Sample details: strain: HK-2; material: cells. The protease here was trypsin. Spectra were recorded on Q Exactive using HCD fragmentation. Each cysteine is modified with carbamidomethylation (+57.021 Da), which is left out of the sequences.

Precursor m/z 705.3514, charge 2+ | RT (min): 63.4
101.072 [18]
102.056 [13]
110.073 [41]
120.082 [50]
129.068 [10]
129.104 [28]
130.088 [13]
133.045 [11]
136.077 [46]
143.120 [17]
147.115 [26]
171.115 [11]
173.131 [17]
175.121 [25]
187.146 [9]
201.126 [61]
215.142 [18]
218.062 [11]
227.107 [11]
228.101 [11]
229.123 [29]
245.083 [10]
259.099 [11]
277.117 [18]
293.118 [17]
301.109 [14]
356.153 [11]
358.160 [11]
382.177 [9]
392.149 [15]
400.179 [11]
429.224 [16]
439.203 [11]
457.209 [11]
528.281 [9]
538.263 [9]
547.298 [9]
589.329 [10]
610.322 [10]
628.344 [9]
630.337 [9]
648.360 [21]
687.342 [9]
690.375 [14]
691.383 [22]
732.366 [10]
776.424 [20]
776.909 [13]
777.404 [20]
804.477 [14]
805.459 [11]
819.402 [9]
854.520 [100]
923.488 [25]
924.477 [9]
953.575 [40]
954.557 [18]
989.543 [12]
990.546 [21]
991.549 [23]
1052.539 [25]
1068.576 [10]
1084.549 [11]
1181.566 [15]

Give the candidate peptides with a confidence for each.
* DLEEFQTCLVR (confidence 99%)

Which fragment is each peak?
175.121 → y1
547.298 → y4
648.360 → y5
776.424 → y6
923.488 → y7
1052.539 → y8
1181.566 → y9
229.123 → b2
358.160 → b3
630.337 → y5-18
201.126 → a2
101.072 → imm. Q
102.056 → imm. E
120.082 → imm. F
133.045 → imm. C(cam)

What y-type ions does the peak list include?
y1, y4, y5, y6, y7, y8 and y9.